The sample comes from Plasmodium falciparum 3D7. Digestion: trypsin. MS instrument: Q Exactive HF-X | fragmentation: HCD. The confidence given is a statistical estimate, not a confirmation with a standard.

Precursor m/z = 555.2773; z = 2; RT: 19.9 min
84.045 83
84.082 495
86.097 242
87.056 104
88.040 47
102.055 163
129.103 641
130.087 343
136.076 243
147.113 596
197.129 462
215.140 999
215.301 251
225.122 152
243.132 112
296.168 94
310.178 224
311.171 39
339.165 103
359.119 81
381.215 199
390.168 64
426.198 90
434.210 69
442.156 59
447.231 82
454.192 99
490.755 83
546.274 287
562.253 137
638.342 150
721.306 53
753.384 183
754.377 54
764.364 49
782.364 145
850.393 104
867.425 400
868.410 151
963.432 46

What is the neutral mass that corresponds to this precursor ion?
Mass (neutral) 1108.540 Da, computed as (m/z − 1.00728) × 2.

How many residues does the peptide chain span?
Length: 9 residues.

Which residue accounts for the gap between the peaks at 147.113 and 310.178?
For a gap of 163.065, the match is tyrosine (Y), with residue mass 163.063.

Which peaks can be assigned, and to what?
147.11: y1 +K, 310.18: y2 +Y, 381.22: y3 +A, 638.34: y5 +EK, 753.38: y6 +D, 867.43: y7 +N, 434.21: y7 2+, 490.76: y8 2+ +L, 243.13: b2 +EL, 963.43: b8, 129.10: y1-H2O, 130.09: y1-NH3, 311.17: y5-NH3 2+, 850.39: y7-NH3, 225.12: b2-H2O, 339.17: b3-H2O, 454.19: b4-H2O, 782.36: b7-H2O, 102.06: a1, 215.14: a2, 546.27: p-H2O 2+, 359.12: internal-NDE, 84.05: Imm-E-H2O, 84.08: Imm-K-NH3, 86.10: Imm-L/I, 87.06: Imm-N, 88.04: Imm-D, 136.08: Imm-Y

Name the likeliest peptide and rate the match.
ELNDEKAYK [99%]

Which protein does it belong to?
High molecular weight rhoptry protein 2 (RhopH2, C0H571), residues 354 to 362.

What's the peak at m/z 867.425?
m/z 867.425 is labelled y7, which refers to the last 7 residues (NDEKAYK), charge 1+.

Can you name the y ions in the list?
y1, y2, y3, y5, y6, y7 and y8.